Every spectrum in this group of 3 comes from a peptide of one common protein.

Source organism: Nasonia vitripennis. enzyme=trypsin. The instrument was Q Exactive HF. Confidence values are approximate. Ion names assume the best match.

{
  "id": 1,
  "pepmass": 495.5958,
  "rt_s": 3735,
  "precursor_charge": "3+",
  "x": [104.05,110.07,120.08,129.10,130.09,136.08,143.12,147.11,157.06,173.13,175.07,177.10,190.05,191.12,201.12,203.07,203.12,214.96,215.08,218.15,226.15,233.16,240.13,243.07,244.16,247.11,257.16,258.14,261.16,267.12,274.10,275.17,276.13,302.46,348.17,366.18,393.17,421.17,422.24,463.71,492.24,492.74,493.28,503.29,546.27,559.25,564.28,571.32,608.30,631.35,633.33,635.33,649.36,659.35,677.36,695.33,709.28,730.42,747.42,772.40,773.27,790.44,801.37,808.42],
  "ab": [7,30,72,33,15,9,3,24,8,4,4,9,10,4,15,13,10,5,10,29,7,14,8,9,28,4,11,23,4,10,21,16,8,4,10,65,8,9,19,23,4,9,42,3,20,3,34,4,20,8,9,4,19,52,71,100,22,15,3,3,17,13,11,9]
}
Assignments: 147.11 (y1 +K), 275.17 (y2 +Q), 422.24 (y3 +F), 493.28 (y4 +A), 608.30 (y5 +D), 695.33 (y6 +S), 348.17 (y6++), 808.42 (y7 +I), 366.18 (b3 +DIH), 564.28 (b5 +PT), 677.36 (b6 +L), 790.44 (b7 +I), 129.10 (y1-H2O), 130.09 (y1-NH3), 257.16 (y2-H2O), 258.14 (y2-NH3), 546.27 (b5-H2O), 659.35 (b6-H2O), 201.12 (a2), 649.36 (a6), 175.07 (internal SD-CO), 203.07 (internal SD), 274.10 (internal SDA), 276.13 (internal FQ), 421.17 (internal SDAF), 110.07 (imm H), 120.08 (imm F)
Leading candidate: DIHPTLISDAFQK (confidence 0.99)

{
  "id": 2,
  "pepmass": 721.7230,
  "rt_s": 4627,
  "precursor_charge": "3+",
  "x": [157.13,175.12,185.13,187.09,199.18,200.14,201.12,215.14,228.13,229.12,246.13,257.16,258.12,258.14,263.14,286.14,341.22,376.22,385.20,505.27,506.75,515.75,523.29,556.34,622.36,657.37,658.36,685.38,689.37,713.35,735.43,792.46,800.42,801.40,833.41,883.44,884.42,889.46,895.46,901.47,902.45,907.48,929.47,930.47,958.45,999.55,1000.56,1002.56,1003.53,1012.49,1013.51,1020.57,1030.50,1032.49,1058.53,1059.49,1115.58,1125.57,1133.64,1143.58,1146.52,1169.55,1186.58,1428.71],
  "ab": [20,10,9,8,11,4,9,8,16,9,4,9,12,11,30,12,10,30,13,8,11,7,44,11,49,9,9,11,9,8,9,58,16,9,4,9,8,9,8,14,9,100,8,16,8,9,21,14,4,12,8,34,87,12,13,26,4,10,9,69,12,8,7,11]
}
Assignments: 376.22 (y3 +TQK), 523.29 (y4 +F), 622.36 (y5 +V), 735.43 (y6 +I), 792.46 (y7 +G), 907.48 (y8 +D), 1020.57 (y9 +I), 1133.64 (y10 +L), 556.34 (b6), 685.38 (b7 +E), 800.42 (b8 +D), 901.47 (b9 +T), 1030.50 (b10 +E), 515.75 (b10++), 1143.58 (b11 +L), 1428.71 (b14 +IDG), 257.16 (y2-H2O), 258.14 (y2-NH3), 889.46 (y8-H2O), 1002.56 (y9-H2O), 895.46 (y16-H2O++), 883.44 (b9-H2O), 1012.49 (b10-H2O), 506.75 (b10-H2O++), 1125.57 (b11-H2O), 201.12 (internal TV), 228.13 (internal LGG), 229.12 (internal VE), 286.14 (internal IDG), 385.20 (internal DGIV)
Leading candidate: KLGGTVEDTELIDGIVFTQK (confidence 0.99)

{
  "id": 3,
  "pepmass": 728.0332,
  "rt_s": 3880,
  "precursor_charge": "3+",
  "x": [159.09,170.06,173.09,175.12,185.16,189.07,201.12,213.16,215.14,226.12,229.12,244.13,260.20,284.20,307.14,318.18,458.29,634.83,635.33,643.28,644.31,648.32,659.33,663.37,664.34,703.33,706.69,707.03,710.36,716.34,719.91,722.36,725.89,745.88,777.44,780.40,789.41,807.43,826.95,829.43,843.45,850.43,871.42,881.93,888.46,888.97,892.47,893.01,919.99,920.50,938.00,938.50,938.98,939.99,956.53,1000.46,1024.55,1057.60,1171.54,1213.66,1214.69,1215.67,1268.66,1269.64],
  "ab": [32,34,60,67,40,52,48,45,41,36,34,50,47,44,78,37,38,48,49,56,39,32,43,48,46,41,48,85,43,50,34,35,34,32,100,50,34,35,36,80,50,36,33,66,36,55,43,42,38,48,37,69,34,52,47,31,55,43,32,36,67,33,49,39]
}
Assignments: 307.14 (y2 +C[Carbamidomethyl]K), 664.34 (y5 +PFI), 777.44 (y6 +I), 892.47 (y7 +D), 710.36 (y11++), 888.46 (y14++ +IKD), 938.00 (y15++ +V), 648.32 (b5), 703.33 (b11++), 881.93 (b14++ +IPF), 706.69 (precursor-CH4SO+++), 722.36 (precursor-NH3+++), 707.03 (precursor-CH4SO+++ isotope), 888.97 (y14++ isotope), 938.50 (y15++ isotope)
Leading candidate: C[Carbamidomethyl]M[Oxidation]VIKDIEREDIPFIC[Carbamidomethyl]K (confidence 0.90)

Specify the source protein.
T-complex protein 1 subunit delta (100118805, A0A7M7G3I7).

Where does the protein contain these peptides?
DIHPTLISDAFQK (117-129), KLGGTVEDTELIDGIVFTQK (203-222), CMVIKDIEREDIPFICK (313-329).

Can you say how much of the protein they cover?
Out of 530 residues, 50; that is 9%.